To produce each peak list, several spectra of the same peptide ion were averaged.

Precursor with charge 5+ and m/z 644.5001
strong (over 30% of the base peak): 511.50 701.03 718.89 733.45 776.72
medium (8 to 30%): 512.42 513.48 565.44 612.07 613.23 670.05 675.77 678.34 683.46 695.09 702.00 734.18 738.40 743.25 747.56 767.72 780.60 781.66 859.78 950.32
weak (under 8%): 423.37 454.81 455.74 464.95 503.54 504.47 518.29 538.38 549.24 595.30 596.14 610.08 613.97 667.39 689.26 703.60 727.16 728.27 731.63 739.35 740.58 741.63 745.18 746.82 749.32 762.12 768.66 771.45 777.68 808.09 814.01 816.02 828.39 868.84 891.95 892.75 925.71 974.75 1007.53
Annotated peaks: y3 423.37 | y4 538.38 | y5 667.39 | y6 780.60 | y8(2+) 511.50 | y14(2+) 891.95 | y16(3+) 675.77 | b11(2+) 718.89 | b16(3+) 695.09 | b17(3+) 733.45 | b17-H3PO4(3+) 701.03
Proposed peptides:
1. HIYQRDDVS(+79.97)EIC(+57.02)DNEKDIKLEDYLK, probability 95%
Modified residues: phosphorylation on S9 and carbamidomethylation on C12
Chemical formula: C135H213N36O51PS
Backbone bonds with an ion: 8 of 24

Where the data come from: Origin (species): Plasmodium falciparum. The fragments were produced by CID. Fragments were measured at unit resolution, so match them within 0.5 m/z.